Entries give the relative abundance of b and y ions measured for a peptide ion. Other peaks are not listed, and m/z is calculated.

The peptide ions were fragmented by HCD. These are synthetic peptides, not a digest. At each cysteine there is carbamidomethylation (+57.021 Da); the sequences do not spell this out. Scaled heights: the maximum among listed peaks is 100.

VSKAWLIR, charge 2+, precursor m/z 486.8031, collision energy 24
658.40 ... 100.0 y5
437.27 ... 94.0 y7 2+
393.75 ... 82.0 y6 2+
587.37 ... 58.0 y4
786.50 ... 30.0 y6
873.53 ... 21.0 y7
386.24 ... 17.0 b4
401.29 ... 14.0 y3
175.12 ... 11.0 y1
187.11 ... 11.0 b2
315.20 ... 9.0 b3
288.20 ... 7.0 y2
798.49 ... 5.0 b7
572.32 ... 4.0 b5
685.40 ... 3.0 b6

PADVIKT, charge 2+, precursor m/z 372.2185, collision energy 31
284.12 ... 100.0 b3
383.19 ... 73.0 b4
248.16 ... 37.0 y2
169.10 ... 24.0 b2
120.07 ... 22.0 y1
646.38 ... 8.0 y6
361.24 ... 6.0 y3
575.34 ... 3.0 y5

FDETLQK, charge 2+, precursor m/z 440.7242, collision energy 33
733.37 ... 100.0 y6
147.11 ... 69.0 y1
618.35 ... 68.0 y5
275.17 ... 60.0 y2
263.10 ... 53.0 b2
489.30 ... 38.0 y4
388.26 ... 31.0 y3
392.15 ... 9.0 b3
493.19 ... 8.0 b4

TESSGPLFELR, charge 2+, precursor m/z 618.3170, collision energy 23
1005.54 ... 100.0 y9
231.10 ... 85.4 b2
774.45 ... 31.2 y6
831.47 ... 29.2 y7
918.50 ... 25.0 y8
503.27 ... 20.8 y9 2+
318.13 ... 16.7 b3
417.25 ... 12.5 y3
564.31 ... 10.4 y4
175.12 ... 6.2 y1
288.20 ... 6.2 y2
416.24 ... 6.2 y7 2+
462.18 ... 6.2 b5
387.73 ... 4.2 y6 2+
405.16 ... 4.2 b4
567.79 ... 4.2 y10 2+
672.32 ... 2.1 b7
819.39 ... 2.1 b8

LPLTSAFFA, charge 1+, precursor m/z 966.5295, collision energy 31
211.14 ... 100.0 b2
583.34 ... 58.0 b6
425.28 ... 49.0 b4
730.41 ... 48.0 b7
324.23 ... 39.0 b3
237.12 ... 23.0 y2
512.31 ... 20.0 b5
853.45 ... 14.0 y8
877.48 ... 14.0 b8
384.19 ... 7.0 y3

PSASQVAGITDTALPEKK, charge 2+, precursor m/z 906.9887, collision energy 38
501.30 ... 100.0 y4
275.21 ... 33.0 y2
471.22 ... 23.0 b5
256.13 ... 20.0 b3
185.09 ... 19.0 b2
343.16 ... 16.0 b4
1243.69 ... 15.0 y12
614.39 ... 12.0 y5
1002.55 ... 10.0 y9
1172.65 ... 10.0 y11
570.29 ... 9.0 b6
786.47 ... 9.0 y7
147.11 ... 7.0 y1
1342.76 ... 7.0 y13
685.42 ... 5.0 y6
404.25 ... 4.0 y3
698.35 ... 4.0 b8
641.33 ... 3.0 b7
901.50 ... 3.0 y8
1115.63 ... 2.0 y10
1199.59 ... 2.0 b13

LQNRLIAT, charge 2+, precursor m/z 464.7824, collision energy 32
625.38 ... 100.0 b5
687.41 ... 82.0 y6
120.07 ... 72.0 y1
738.46 ... 67.0 b6
512.29 ... 50.0 b4
191.10 ... 38.0 y2
815.47 ... 36.0 y7
809.50 ... 33.0 b7
313.19 ... 20.0 b5 2+
242.15 ... 18.0 b2
256.65 ... 18.0 b4 2+
573.37 ... 5.0 y5
369.73 ... 3.0 b6 2+
304.19 ... 2.0 y3

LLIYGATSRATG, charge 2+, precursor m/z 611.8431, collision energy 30
883.43 ... 100.0 y9
227.18 ... 93.0 b2
720.36 ... 85.0 y8
996.51 ... 38.0 y10
340.26 ... 22.0 b3
592.30 ... 15.0 y6
663.34 ... 14.0 y7
442.22 ... 6.0 y9 2+
491.26 ... 6.0 y5
177.09 ... 4.0 y2
498.76 ... 3.0 y10 2+
1109.59 ... 3.0 y11
404.23 ... 2.0 y4
503.32 ... 1.0 b4
1046.60 ... 1.0 b10

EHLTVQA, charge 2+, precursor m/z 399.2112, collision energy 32
380.19 ... 100.0 b3
267.11 ... 97.7 b2
481.24 ... 75.0 b4
580.31 ... 20.5 b5
218.11 ... 14.8 y2

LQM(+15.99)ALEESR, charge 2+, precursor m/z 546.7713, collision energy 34
704.36 ... 100.0 y6
851.39 ... 81.2 y7
242.15 ... 63.8 b2
520.24 ... 56.5 y4
633.32 ... 50.7 y5
262.15 ... 49.3 y2
391.19 ... 29.0 y3
175.12 ... 13.0 y1
389.19 ... 8.7 b3
460.22 ... 5.8 b4
426.20 ... 4.3 y7 2+
490.23 ... 4.3 y8 2+
979.45 ... 4.3 y8

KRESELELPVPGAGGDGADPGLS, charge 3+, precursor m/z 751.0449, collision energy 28
939.96 ... 100.0 b19 2+
1017.00 ... 77.0 b21 2+
373.21 ... 49.0 y4
591.33 ... 35.0 b10 2+
1181.65 ... 31.0 b10
493.27 ... 19.0 b8 2+
985.53 ... 18.0 b8
541.80 ... 16.0 b9 2+
882.45 ... 12.0 b18 2+
1070.47 ... 12.0 y13
219.13 ... 10.0 y2
818.42 ... 10.0 b16 2+
872.45 ... 10.0 b7
988.49 ... 8.0 b20 2+
1073.54 ... 7.0 b22 2+
106.05 ... 6.0 y1
436.73 ... 5.0 b7 2+
703.89 ... 5.0 b13 2+
846.93 ... 4.0 b17 2+

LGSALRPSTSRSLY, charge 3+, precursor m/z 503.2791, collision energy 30
697.87 ... 100.0 y13 2+
669.36 ... 44.0 y12 2+
590.33 ... 12.0 y10 2+
625.85 ... 11.0 y11 2+
171.11 ... 8.0 b2
910.46 ... 3.0 y8
533.79 ... 2.0 y9 2+
258.14 ... 1.0 b3

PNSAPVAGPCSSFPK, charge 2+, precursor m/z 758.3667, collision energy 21
1146.56 ... 100.0 y11
370.17 ... 60.0 b4
879.40 ... 28.0 y8
950.44 ... 17.0 y9
637.33 ... 16.0 b7
212.10 ... 13.0 b2
1304.63 ... 12.0 y13
244.17 ... 10.0 y2
299.14 ... 10.0 b3
573.78 ... 9.0 y11 2+
822.38 ... 8.0 y7
566.29 ... 7.0 b6
1217.60 ... 6.0 y12
1272.57 ... 6.0 b13
694.35 ... 5.0 b8
951.44 ... 5.0 b10
709.84 ... 4.0 y14 2+
467.22 ... 2.0 b5
609.30 ... 2.0 y12 2+
1049.51 ... 2.0 y10
652.82 ... 1.0 y13 2+